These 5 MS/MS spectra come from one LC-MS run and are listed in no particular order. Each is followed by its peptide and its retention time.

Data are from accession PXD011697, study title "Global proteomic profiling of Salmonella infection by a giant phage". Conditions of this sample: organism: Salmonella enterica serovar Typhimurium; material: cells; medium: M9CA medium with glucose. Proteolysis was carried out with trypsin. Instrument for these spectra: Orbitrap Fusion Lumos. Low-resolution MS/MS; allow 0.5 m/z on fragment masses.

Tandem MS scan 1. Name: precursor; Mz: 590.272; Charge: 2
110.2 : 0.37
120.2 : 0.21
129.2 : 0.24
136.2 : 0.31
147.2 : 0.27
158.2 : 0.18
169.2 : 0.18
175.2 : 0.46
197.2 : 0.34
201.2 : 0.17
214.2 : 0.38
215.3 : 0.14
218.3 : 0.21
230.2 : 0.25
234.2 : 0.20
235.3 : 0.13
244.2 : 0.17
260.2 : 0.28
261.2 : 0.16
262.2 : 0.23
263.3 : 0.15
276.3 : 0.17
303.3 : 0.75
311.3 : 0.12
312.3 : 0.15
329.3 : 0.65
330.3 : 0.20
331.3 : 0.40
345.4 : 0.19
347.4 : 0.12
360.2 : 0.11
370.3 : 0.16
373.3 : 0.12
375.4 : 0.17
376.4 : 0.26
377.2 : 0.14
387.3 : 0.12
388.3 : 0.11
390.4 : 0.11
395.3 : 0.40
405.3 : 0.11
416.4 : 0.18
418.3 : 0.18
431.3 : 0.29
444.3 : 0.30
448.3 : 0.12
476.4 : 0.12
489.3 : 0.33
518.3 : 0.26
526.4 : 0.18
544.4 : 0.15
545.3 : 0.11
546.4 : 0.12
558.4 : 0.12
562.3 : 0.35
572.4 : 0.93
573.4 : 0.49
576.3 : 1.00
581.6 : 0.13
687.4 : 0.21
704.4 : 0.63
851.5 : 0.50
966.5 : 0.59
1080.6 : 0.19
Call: VNDFQSADGAR
Probability: 0.99
Marked peaks: 576.3 (y6), 303.3 (y3), 329.3 (b3), 704.4 (y7), 966.5 (y9), 851.5 (y8), 175.2 (y1), 214.2 (b2), 197.2 (b2-17), 489.3 (y5), 687.4 (y7-17), 120.2 (imm. F), 1080.6 (y10), 158.2 (y1-17), 418.3 (y4), 312.3 (b3-17), 581.6 (p-18^2), 476.4 (b4), 448.3 (a4)
RT (min): 33.0

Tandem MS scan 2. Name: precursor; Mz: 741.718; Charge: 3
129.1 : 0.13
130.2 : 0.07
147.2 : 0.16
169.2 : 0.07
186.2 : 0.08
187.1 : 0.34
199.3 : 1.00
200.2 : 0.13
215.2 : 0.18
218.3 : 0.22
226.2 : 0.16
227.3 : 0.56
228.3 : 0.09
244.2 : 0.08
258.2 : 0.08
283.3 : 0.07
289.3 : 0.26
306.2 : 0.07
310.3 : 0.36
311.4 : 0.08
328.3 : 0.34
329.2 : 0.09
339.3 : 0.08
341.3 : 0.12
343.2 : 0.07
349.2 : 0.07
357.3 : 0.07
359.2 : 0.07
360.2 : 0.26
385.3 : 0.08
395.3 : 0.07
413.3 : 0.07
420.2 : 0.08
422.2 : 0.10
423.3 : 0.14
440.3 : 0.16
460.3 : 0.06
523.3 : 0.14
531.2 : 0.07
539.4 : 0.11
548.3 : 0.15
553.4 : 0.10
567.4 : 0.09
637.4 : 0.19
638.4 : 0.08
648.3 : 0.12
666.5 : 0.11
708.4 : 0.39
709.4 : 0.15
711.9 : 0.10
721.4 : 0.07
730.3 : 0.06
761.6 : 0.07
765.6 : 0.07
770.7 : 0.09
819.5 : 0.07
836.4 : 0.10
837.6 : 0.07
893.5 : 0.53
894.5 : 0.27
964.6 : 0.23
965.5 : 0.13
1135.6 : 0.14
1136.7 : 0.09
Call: IITIGSVVGTM[Oxidation]GNAGQANYAAAK
Probability: 0.99
Marked peaks: 199.3 (a2), 227.3 (b2), 893.5 (y9), 708.4 (y7), 310.3 (b3-18), 328.3 (b3), 894.5 (y9 isotope), 289.3 (y3), 360.2 (y4), 964.6 (y10), 218.3 (y2), 637.4 (y6), 147.2 (y1), 709.4 (y7 isotope), 423.3 (b4-18), 523.3 (y5), 1135.6 (y12), 129.1 (y1-18), 965.5 (y10 isotope), 836.4 (y8), 711.9 (y15-18^2), 770.7 (y16^2), 567.4 (b6-18), 1136.7 (y12 isotope), 638.4 (y6 isotope), 819.5 (y8-17), 761.6 (y16-18^2), 765.6 (b8-18)
RT (min): 66.3

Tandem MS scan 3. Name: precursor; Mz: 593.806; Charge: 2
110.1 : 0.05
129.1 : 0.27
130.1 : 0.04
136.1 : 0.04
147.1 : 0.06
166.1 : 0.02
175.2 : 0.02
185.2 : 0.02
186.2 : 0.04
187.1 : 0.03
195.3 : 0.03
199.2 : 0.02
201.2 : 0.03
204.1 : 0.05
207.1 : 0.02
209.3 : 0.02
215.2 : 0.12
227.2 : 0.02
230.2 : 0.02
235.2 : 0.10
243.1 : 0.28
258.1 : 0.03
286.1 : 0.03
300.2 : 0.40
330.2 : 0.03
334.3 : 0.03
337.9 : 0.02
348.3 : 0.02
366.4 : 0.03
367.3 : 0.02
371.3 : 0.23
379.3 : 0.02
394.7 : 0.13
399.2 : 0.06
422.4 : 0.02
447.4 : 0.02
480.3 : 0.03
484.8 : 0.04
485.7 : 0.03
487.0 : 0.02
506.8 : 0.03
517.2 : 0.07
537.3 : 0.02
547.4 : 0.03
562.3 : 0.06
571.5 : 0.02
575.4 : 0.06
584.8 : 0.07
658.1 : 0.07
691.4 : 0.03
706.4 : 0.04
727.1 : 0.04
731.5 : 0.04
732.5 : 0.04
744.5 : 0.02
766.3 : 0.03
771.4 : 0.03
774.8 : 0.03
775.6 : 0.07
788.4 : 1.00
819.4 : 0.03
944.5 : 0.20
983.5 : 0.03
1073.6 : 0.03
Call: IEGVPESNVSR
Probability: 0.99
Marked peaks: 788.4 (y7), 300.2 (b3), 243.1 (b2), 371.3 (a4), 944.5 (y9), 394.7 (y7^2), 215.2 (a2), 584.8 (p-18^2), 399.2 (b4), 562.3 (y5), 691.4 (y6), 1073.6 (y10), 771.4 (y7-17), 175.2 (y1)
RT (min): 37.1

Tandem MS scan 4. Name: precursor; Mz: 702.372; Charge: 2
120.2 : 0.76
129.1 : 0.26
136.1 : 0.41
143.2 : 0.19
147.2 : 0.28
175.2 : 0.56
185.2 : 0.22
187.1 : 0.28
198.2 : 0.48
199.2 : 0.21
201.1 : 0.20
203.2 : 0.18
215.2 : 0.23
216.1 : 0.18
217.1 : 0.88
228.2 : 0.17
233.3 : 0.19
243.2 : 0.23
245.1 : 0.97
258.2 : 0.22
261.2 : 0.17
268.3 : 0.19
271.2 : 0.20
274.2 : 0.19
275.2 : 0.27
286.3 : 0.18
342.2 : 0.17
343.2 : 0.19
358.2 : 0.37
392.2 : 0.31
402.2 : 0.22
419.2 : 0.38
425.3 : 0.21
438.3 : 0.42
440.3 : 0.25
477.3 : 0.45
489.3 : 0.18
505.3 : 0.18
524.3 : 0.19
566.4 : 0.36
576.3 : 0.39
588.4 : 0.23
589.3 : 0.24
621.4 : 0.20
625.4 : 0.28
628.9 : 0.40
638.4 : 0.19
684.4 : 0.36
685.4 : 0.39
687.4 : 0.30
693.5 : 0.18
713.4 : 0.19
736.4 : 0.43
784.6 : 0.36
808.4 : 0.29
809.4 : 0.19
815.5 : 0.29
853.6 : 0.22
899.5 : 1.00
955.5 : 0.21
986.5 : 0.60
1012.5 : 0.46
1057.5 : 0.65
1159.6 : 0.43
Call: FPFLYANIYQK
Probability: 0.99
Marked peaks: 899.5 (y7), 245.1 (b2), 217.1 (a2), 1012.5 (y8), 736.4 (y6), 1159.6 (y9), 438.3 (y3), 136.1 (imm. Y), 628.9 (y10^2), 392.2 (b3), 147.2 (y1), 275.2 (y2), 129.1 (y1-18), 258.2 (y2-17), 693.5 (p-18^2), 505.3 (b4)
RT (min): 82.1

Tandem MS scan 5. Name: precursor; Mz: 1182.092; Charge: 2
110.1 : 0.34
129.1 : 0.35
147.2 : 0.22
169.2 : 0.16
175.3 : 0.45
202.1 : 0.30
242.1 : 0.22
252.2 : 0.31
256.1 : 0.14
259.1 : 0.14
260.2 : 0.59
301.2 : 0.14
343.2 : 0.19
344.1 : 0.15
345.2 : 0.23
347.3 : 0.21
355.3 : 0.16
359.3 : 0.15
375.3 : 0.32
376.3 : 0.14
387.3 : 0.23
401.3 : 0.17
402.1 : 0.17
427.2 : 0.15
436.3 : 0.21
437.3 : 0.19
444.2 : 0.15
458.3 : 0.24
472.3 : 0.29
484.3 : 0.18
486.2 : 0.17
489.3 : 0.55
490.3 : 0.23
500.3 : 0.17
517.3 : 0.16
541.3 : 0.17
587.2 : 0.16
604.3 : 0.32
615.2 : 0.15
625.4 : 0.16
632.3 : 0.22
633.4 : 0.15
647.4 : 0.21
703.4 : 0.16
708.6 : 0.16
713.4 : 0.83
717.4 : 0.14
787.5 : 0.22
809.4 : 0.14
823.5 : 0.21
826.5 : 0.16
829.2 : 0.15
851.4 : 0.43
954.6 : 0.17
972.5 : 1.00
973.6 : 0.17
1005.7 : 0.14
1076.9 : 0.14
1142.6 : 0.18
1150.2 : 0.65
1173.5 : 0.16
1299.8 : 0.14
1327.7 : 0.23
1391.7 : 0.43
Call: RLTEM[Oxidation]GFPC[Carbamidomethyl]IGLPGTIDNDIK
Probability: 0.99
Marked peaks: 972.5 (y9), 260.2 (y2), 489.3 (y4), 1391.7 (b12), 851.4 (b7), 129.1 (a1), 604.3 (y5), 375.3 (y3), 252.2 (b2-18), 472.3 (y4-17 or a4), 490.3 (y4 isotope), 147.2 (y1), 242.1 (a2 or y2-18), 823.5 (a7), 647.4 (b5), 343.2 (a3), 1142.6 (y11), 500.3 (b4), 954.6 (y9-18), 973.6 (y9 isotope), 708.6 (y13^2), 587.2 (y5-17), 717.4 (y6)
RT (min): 80.0